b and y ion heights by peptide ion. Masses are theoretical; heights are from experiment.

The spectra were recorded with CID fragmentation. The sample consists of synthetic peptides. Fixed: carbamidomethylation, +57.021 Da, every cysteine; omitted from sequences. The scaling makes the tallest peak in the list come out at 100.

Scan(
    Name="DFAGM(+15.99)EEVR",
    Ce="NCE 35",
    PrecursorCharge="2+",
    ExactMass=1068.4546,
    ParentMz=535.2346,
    mz=np.array([175.119, 263.103, 266.640, 274.187, 334.140, 340.158, 368.668, 391.161, 403.230, 404.187, 477.721, 667.239, 679.308, 736.329, 796.282, 807.367, 895.350]),
    intensity=np.array([12, 45, 1, 15, 22, 2, 2, 6, 6, 40, 10, 4, 10, 77, 7, 100, 13]),
    ion=["y1", "b2", "y4 2+", "y2", "b3", "y5 2+", "y6 2+", "b4", "y3", "y7 2+", "y8 2+", "b6", "y5", "y6", "b7", "y7", "b8"]
)

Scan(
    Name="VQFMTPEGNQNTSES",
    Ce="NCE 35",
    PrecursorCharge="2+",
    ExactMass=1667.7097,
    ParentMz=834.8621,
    mz=np.array([322.124, 375.203, 423.172, 506.243, 537.215, 607.291, 665.274, 704.344, 779.317, 890.408, 965.381, 1004.451, 1062.433, 1132.509, 1163.481, 1246.552, 1294.522, 1347.600, 1434.632, 1441.590]),
    intensity=np.array([2, 15, 2, 18, 3, 38, 6, 9, 9, 3, 1, 3, 100, 6, 55, 6, 8, 6, 3, 1]),
    ion=["y3", "b3", "y4", "b4", "y5", "b5", "y6", "b6", "y7", "b8", "y9", "b9", "y10", "b10", "y11", "b11", "y12", "b12", "b13", "y13"]
)

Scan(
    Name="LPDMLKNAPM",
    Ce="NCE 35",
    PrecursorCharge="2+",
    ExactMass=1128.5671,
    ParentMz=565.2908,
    mz=np.array([211.144, 247.111, 318.148, 326.171, 337.189, 402.709, 432.191, 442.239, 457.212, 460.222, 490.765, 508.749, 560.286, 570.296, 673.370, 698.391, 804.411, 812.433, 883.471, 919.438, 980.523, 1016.490]),
    intensity=np.array([3, 51, 4, 6, 1, 1, 2, 3, 10, 1, 12, 100, 3, 3, 17, 5, 9, 3, 51, 17, 1, 3]),
    ion=["b2", "y2", "y3", "b3", "y6 2+", "y7 2+", "y4", "b8 2+", "b4", "y8 2+", "b9 2+", "y9 2+", "y5", "b5", "y6", "b6", "y7", "b7", "b8", "y8", "b9", "y9"]
)

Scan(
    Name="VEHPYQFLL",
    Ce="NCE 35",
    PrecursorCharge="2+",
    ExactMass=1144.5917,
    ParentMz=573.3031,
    mz=np.array([229.118, 232.119, 245.186, 366.177, 377.680, 392.254, 451.214, 459.248, 463.230, 507.756, 520.313, 626.293, 683.376, 754.352, 780.429, 901.420, 917.488, 1014.504, 1046.531]),
    intensity=np.array([1, 1, 4, 2, 1, 3, 10, 1, 1, 100, 1, 2, 1, 9, 2, 18, 1, 14, 1]),
    ion=["b2", "b4 2+", "y2", "b3", "b6 2+", "y3", "b7 2+", "y7 2+", "b4", "b8 2+", "y4", "b5", "y5", "b6", "y6", "b7", "y7", "b8", "y8"]
)